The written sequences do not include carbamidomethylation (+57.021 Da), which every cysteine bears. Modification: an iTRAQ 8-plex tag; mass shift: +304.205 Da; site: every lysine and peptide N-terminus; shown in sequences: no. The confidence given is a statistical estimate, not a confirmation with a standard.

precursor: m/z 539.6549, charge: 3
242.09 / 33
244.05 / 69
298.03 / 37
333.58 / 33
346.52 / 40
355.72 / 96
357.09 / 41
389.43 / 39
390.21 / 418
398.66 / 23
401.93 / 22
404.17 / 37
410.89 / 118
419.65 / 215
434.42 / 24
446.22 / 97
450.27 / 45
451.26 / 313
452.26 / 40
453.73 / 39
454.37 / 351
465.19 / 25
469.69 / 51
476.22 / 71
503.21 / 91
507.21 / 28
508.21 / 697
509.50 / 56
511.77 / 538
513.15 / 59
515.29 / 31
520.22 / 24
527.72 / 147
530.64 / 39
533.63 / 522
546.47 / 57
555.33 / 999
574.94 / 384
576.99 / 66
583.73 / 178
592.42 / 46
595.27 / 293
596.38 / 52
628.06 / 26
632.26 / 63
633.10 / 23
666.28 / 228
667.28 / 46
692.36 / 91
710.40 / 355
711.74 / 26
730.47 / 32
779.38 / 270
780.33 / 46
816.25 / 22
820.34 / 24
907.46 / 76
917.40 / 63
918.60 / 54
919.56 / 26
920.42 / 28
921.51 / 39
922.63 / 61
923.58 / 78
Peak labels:
ion	m/z
y4++	355.72
b4++	390.21
b1	404.17
y5-H2O++	410.89
y5++	419.65
y1	451.26
y1 M+1	452.26
b5++	454.37
y6++	476.22
b2	503.21
y2	508.21
b6++	511.77
parent-H2O+++	533.63
b7++	555.33
b8-H2O++	574.94
b8++	583.73
y3	595.27
y3 M+1	596.38
b3	666.28
b3 M+1	667.28
y4-H2O	692.36
y4	710.40
b4	779.38
b4 M+1	780.33
b5	907.46
Shortlist:
1. VVYIQDSGK, very strong
Modified residues: only the fixed ones; Chemical formula: C59[13C]14H121N17[15N]2O21; Precursor mass error: +2.1 ppm; Cleavages seen: 8 of 8; From protein: 5'-3' exoribonuclease 1 (XRN1, P22147); Protein positions: 1171-1179; Taxon: Saccharomyces cerevisiae; Precursor neutral mass: 1615.943 Da; Order taken from the database: none

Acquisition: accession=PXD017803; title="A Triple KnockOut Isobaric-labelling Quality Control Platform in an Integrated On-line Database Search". The sample is from Saccharomyces cerevisiae. Peptides were produced with trypsin as the protease. Fragmentation used: CID. The fragment scans are low resolution (about ±0.5 m/z).